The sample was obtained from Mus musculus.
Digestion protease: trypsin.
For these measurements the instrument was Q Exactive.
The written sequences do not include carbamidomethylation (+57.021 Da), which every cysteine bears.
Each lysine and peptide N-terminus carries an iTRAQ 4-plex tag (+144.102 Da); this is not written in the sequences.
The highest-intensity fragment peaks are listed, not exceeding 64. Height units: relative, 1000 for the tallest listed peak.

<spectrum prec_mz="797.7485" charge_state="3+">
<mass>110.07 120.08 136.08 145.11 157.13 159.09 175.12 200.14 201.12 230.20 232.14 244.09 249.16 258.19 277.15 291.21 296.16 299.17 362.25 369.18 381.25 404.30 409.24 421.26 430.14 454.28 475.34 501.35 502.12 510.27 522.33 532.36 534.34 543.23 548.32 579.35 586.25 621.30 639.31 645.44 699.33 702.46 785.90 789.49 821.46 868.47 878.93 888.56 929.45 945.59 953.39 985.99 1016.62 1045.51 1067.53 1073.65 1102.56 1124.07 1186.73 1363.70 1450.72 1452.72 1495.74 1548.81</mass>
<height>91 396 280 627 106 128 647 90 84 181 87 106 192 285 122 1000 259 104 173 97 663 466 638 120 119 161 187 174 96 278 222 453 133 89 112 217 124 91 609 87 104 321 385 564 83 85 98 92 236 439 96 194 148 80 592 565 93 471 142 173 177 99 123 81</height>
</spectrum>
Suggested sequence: IYLTADNLVLNLQDESFTR + a sodium ion in place of a proton (+21.982 Da) (site open) [0.40]
Precursor neutral mass: 2390.224 Da
Annotated peaks: immonium F (120.08), immonium Y (136.08), cleaved tag (145.11), y1 (175.12), a1 (230.20), b1 (258.19), b2 (421.26), y4 (510.27), b3 (534.34), y5-H2O (621.30), y5 (639.31), y15^2 (878.93), y16^2 (929.45), y17^2 (985.99), y18^2 (1067.53), y13 (1548.81)